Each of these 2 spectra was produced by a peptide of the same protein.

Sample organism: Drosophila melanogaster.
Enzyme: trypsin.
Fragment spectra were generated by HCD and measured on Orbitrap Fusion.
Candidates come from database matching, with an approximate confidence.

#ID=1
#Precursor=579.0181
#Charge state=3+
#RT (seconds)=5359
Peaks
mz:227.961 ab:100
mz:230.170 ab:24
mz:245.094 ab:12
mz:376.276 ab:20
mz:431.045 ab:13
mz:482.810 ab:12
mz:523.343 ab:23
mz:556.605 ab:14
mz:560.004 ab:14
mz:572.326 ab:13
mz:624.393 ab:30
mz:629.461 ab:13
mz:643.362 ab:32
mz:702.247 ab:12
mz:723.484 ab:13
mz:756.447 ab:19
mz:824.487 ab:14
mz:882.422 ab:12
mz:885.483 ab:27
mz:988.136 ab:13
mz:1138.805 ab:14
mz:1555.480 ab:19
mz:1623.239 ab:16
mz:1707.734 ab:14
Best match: [TMT6plex]-VNEAIEIITFK[TMT6plex] (99%)
Peak identities: 376.276 = y1, 523.343 = y2, 624.393 = y3, 572.326 = b3, 643.362 = b4, 756.447 = b5, 885.483 = b6, 230.170 = cleaved tag

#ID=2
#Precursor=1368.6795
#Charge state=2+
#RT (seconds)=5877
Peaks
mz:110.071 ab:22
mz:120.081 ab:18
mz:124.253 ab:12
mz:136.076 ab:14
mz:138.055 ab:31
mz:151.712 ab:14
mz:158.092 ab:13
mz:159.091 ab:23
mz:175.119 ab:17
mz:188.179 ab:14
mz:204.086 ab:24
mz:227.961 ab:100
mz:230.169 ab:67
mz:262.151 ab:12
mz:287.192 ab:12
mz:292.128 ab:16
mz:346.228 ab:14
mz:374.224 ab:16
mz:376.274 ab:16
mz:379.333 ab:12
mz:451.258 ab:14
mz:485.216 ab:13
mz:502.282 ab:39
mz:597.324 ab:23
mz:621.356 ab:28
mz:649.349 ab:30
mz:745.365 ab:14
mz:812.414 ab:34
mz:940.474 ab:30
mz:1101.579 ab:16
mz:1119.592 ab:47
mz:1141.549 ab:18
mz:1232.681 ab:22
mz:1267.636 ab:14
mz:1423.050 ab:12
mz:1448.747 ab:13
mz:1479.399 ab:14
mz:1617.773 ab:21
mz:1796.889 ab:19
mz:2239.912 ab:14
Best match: [TMT6plex]-GSQFYQSNFSELPSWNFLLSR (99%)
Peak identities: 175.119 = y1, 262.151 = y2, 1119.592 = y9, 1232.681 = y10, 1448.747 = y12, 1796.889 = y15, 287.192 = b1, 374.224 = b2, 502.282 = b3, 649.349 = b4, 812.414 = b5, 940.474 = b6, 1141.549 = b8, 1617.773 = b12, 158.092 = y1-NH3, 1101.579 = y9-H2O, 346.228 = a2, 621.356 = a4, 292.128 = int YQ, 485.216 = int PSWN, 745.365 = int PSWNFL, 120.081 = immonium F, 136.076 = immonium Y, 159.091 = immonium W, 230.169 = cleaved tag

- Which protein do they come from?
  E3 ubiquitin-protein ligase hyd (hyd, P51592).